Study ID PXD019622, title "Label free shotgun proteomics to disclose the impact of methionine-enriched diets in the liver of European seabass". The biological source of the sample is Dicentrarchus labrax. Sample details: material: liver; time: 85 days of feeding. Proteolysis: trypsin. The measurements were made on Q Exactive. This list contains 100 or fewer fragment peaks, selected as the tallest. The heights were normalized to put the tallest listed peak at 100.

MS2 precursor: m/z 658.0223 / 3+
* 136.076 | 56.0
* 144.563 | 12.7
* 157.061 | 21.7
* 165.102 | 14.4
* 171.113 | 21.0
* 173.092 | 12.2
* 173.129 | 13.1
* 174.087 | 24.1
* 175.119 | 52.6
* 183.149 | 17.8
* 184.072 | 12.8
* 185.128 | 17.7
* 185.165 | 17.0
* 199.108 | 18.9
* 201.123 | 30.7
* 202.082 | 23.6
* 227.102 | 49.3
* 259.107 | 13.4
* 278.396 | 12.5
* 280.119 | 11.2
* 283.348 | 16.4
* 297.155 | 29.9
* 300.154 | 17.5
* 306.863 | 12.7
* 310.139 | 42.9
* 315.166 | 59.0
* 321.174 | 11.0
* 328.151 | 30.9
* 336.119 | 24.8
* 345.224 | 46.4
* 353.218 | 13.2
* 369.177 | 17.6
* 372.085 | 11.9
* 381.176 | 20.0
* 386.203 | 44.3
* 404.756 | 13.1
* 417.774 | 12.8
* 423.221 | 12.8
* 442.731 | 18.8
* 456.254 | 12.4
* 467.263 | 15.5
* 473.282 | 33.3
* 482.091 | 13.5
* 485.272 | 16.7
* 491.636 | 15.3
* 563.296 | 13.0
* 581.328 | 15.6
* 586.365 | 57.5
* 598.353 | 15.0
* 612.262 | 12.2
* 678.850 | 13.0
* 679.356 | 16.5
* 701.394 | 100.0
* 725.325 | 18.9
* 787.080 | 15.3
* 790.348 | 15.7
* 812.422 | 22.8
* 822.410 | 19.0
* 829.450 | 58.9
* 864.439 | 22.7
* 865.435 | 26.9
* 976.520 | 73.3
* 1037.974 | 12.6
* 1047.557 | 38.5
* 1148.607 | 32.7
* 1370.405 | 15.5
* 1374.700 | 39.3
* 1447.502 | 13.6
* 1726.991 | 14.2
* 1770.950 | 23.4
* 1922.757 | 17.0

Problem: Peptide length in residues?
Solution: Residue count: 18.

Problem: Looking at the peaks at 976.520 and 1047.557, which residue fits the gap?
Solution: The separation is 71.037, consistent with alanine (A) at residue mass 71.037.

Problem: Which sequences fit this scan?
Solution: NSIAVLPETAFQDLQGLR [almost certain, 99%]

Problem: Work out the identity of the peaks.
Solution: 175.119 y1+, 345.224 y3+, 473.282 y4+, 586.365 y5+, 701.394 y6+, 829.450 y7+, 976.520 y8+, 1047.557 y9+, 1148.607 y10+, 1374.700 y12+, 202.082 b2+, 315.166 b3+, 386.203 b4+, 485.272 b5+, 598.353 b6+, 456.254 y4-NH3+, 812.422 y7-NH3+, 678.850 y12-H2O++, 184.072 b2-H2O+, 297.155 b3-H2O+, 369.177 b4-NH3+, 467.263 b5-H2O+, 581.328 b6-NH3+, 174.087 a2+, 171.113 int. AV, 173.092 int. TA, 173.129 int. SI-CO, 185.128 int. IA, 199.108 int. PE-CO, 201.123 int. SI, 227.102 int. PE, 310.139 int. PET-H2O, 328.151 int. PET, 679.356 y12-H2O++ iso1

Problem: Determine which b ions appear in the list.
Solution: b2, b3, b4, b5 and b6.

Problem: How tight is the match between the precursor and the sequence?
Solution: theoretical_mz=658.0215; error=+1.3 ppm.